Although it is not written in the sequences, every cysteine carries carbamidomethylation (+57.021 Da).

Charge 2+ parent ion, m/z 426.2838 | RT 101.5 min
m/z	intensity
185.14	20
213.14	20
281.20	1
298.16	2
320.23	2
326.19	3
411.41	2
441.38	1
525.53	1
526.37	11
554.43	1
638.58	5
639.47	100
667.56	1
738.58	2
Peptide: LVLDLIR[+10.0083]
Reliability: 99%
Could also be: none in contention
Mods: a heavy SILAC label on R7
Formula: C33[13C]6H72N6[15N]4O10
Monoisotopic mass: 850.5516 Da
Matched intensity: 94%
From protein: Large ribosomal subunit protein uL22 (rplV, A6QJ87)
Location: 19-25
Protein's organism: Staphylococcus aureus
Residues whose order the peaks leave open: none
Identified fragments: [(185.14, "y1 or a2"), (213.14, "b2"), (320.23, "y5^2"), (326.19, "b3"), (411.41, "y3"), (441.38, "b4"), (526.37, "y4"), (554.43, "b5"), (639.47, "y5"), (667.56, "b6"), (738.58, "y6")]

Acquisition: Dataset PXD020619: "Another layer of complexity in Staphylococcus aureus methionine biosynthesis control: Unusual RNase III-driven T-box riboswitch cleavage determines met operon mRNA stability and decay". The sample was taken from Staphylococcus aureus subsp. aureus str. Newman. Digestion protease: trypsin. Frag. method: CID. Expect fragment mass errors of up to 0.5 m/z.